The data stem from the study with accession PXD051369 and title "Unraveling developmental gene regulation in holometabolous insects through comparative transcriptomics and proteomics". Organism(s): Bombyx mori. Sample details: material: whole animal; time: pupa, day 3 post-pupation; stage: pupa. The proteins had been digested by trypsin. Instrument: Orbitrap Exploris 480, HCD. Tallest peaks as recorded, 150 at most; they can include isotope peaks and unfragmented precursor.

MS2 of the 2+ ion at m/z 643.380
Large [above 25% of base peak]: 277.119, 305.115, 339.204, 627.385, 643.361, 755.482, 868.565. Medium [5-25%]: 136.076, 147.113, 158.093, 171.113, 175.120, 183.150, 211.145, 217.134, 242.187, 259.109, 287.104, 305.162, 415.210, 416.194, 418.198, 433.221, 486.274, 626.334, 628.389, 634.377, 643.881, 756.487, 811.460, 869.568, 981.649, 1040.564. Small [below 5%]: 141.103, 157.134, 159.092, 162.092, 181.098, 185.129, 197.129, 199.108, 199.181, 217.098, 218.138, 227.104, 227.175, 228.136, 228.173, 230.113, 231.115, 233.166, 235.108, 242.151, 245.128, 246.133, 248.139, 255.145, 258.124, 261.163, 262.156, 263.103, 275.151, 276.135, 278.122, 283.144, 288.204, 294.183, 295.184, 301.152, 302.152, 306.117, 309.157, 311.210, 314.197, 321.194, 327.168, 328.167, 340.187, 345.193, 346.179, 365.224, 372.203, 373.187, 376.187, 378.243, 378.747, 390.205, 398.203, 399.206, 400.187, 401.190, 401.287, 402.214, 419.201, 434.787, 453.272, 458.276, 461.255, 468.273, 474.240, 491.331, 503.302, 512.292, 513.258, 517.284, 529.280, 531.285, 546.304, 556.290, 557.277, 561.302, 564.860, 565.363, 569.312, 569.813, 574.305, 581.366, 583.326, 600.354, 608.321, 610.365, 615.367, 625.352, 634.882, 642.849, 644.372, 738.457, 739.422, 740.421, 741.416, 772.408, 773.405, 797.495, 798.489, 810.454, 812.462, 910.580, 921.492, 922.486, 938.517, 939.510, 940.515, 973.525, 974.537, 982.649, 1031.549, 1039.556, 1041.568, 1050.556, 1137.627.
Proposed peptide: (ac)-DFLLKPEILR
Posterior probability: 60%
Next best: something else 40%
Neutral mass: 1284.745 Da
Fragment matches: 175.120 y1 | 288.204 y2 | 401.287 y3 | 627.385 y5 | 314.197 y5^2 | 755.482 y6 | 378.243 y6^2 | 868.565 y7 | 434.787 y7^2 | 981.649 y8 | 491.331 y8^2 | 564.860 y9^2 | 305.115 b2 | 418.198 b3 | 531.285 b4 | 158.093 y1-NH3 | 610.365 y5-NH3 | 738.457 y6-NH3 | 287.104 b2-H2O | 400.187 b3-H2O | 277.119 a2 | 390.205 a3 | 634.377 precursor-H2O^2 | 199.108 PE-CO internal | 199.181 LL-CO internal | 227.104 PE internal | 227.175 LL internal | 233.166 FL-CO internal | 242.187 LK internal | 261.163 FL internal | 340.187 PEI internal | 453.272 PEIL internal | 278.122 a2 iso1 | 306.117 b2 iso1 | 378.747 y6^2 iso1 | 401.190 b3-H2O iso1 | 419.201 b3 iso1 | 565.363 y9^2 iso1 | 628.389 y5 iso1 | 634.882 precursor-H2O^2 iso1 | 756.487 y6 iso1 | 869.568 y7 iso1 | 982.649 y8 iso1